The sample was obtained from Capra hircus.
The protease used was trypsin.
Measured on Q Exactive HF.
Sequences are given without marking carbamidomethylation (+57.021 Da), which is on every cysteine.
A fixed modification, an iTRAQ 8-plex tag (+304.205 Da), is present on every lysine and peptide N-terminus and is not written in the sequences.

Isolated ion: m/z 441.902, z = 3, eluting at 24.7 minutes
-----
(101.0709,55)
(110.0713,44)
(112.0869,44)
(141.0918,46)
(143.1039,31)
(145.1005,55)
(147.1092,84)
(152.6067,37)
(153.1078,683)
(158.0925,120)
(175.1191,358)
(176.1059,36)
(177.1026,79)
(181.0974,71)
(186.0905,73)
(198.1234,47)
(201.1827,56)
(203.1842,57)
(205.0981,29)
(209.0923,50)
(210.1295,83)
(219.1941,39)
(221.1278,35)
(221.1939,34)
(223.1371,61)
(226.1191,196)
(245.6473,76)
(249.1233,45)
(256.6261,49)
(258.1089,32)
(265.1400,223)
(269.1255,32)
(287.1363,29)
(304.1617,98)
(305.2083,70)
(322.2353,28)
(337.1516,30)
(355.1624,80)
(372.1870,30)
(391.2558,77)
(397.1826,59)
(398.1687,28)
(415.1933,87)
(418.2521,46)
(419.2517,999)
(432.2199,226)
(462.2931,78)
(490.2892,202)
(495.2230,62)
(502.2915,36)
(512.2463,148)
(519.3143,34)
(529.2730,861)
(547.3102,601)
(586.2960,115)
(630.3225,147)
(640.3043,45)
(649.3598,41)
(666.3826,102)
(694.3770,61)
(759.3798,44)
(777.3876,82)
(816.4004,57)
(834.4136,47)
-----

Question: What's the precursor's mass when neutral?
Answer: Take the m/z, subtract 1.00728, multiply what remains by 3, and you get 1322.684 Da.

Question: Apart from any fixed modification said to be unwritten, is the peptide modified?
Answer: None to report.

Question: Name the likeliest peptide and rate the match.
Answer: NAGFTPQER
Probability correct: 0.99

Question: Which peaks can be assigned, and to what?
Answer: imm(Q) 101.0709; imm(R-17) 112.0869; y1-17 158.0925; y1 175.1191; int(GF-28) 177.1026; int(PQ-28) 198.1234; int(GF) 205.0981; int(FT-28) 221.1278; int(PQ) 226.1191; int(FT) 249.1233; y4-17^2 256.6261; int(QE) 258.1089; y4^2 265.1400; y2-17 287.1363; y2 304.1617; int(PQE-18) 337.1516; int(PQE) 355.1624; a1 391.2558; y3-17 415.1933; b1 419.2517; y3 432.2199; a2 462.2931; b2 490.2892; y4-17 512.2463; a3 519.3143; y4 529.2730; b3 547.3102; y5 630.3225; a4 666.3826; b4 694.3770; y6-18 759.3798; y6 777.3876; y7-18 816.4004; y7 834.4136

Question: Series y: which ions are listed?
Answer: y1, y2, y3, y4, y5, y6 and y7.

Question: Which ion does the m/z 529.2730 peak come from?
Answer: Identity of m/z 529.2730: y4 - the last 4 residues (PQER), charge 1+.

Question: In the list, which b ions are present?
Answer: b1, b2, b3 and b4.

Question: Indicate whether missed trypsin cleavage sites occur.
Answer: No.